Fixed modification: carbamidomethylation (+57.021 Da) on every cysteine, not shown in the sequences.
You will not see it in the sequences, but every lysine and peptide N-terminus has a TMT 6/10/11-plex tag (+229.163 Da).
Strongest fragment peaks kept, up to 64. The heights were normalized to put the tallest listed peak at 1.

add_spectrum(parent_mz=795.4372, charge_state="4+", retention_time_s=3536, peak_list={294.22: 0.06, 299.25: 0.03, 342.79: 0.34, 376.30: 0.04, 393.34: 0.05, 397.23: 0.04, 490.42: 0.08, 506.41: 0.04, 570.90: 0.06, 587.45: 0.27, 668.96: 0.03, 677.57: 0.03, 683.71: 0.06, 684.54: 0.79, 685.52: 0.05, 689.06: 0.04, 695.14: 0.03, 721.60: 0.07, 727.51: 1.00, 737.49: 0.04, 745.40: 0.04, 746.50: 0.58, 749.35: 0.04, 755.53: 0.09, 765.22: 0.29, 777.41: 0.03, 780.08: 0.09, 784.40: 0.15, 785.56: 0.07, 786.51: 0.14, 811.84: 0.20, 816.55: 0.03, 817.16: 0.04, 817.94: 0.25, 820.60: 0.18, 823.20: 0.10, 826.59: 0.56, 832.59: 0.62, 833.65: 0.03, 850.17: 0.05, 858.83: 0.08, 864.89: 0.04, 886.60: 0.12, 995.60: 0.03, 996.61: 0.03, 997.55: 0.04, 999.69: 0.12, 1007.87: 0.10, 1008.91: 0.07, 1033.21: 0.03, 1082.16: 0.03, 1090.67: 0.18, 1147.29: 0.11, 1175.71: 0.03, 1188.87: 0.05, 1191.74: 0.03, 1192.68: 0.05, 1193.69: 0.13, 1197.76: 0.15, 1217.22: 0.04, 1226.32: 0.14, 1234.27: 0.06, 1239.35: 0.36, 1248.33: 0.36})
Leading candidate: SAGIARPEEGRPVVSGTGNDITTPPNK 99%
PTMs: only the fixed ones
Mass error: +1.5 ppm
Intensity explained: 54%
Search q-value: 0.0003
Residues whose order the peaks leave open: S1-E8, G10-R11, P12-N19
Marked peaks:
- y3++, 294.22
- y4++, 342.79
- y1, 376.30
- y2, 490.42
- b8++, 506.41
- b9++, 570.90
- y3, 587.45
- b11++, 677.57
- y4, 684.54
- y4 isotope, 685.52
- b20+++, 727.51
- b21+++, 765.22
- b23+++, 832.59
- y6, 886.60
- y7, 999.69
- b19++, 1033.21
- b20++, 1090.67
- b21++, 1147.29
- b23-H2O++, 1239.35
- b23++, 1248.33

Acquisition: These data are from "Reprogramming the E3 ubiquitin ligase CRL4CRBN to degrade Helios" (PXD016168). Material from Homo sapiens was analysed. Experimental condition: run type: fraction series; strain: Jurkat; material: cells; health: T-cell acute lymphoblastic leukemia cell line; time: 4 hours; tmt channels: vehicle (DMSO) x3, ALV1 1 µM, ALV2 1 µM; fraction: 18. Digestion protease: trypsin. Mass spectrometer: Orbitrap Fusion Lumos. Fragmentation method: CID. Low-resolution MS/MS; allow 0.5 m/z on fragment masses.